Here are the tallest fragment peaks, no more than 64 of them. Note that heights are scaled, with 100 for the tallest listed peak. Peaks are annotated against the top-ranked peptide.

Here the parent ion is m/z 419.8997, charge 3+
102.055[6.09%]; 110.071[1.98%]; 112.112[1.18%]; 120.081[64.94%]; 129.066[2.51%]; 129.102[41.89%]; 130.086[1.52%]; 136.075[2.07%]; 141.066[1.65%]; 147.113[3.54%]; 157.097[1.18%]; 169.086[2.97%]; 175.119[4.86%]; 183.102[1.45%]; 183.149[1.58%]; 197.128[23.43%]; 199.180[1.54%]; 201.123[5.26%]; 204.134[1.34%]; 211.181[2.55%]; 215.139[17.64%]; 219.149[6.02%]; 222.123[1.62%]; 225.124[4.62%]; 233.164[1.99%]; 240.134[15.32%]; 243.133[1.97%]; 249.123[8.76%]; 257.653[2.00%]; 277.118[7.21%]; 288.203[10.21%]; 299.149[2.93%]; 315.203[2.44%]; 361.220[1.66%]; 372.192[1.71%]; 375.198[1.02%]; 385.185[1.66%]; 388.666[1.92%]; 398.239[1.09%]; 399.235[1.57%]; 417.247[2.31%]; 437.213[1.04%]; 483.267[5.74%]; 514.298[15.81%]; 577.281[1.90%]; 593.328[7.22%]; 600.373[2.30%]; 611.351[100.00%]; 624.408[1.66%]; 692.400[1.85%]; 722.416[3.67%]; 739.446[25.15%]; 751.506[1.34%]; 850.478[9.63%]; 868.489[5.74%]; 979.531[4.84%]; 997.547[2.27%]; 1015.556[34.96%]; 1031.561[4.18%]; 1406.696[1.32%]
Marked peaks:
175.12: y1
288.20: y2
417.25: y3
514.30: y4
257.65: y4++
611.35: y5
739.45: y6
868.49: y7
1015.56: y8
243.13: b2
399.24: y3-H2O
722.42: y6-NH3
361.22: y6-H2O++
850.48: y7-H2O
997.55: y8-H2O
225.12: b2-H2O
372.19: b3-H2O
102.06: a1
215.14: a2
249.12: int FE-CO
277.12: int FE
120.08: Imm-F
Likeliest peptide: ELFEKPPELR (confidence 99%)
Molecular formula: C58H92N14O17
Calculated mass: 1256.6765 Da
Precursor error: +0.6 ppm
Intensity explained: 67%
Backbone bonds with an ion: 8 of 9
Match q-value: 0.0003
Precursor neutral mass: 1256.677 Da
Stretches of unproven order: E1-L2

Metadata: Sample: Nicotiana benthamiana. The proteins were cleaved with trypsin. Charge deconvolution was applied to those fragments whose charge was readable.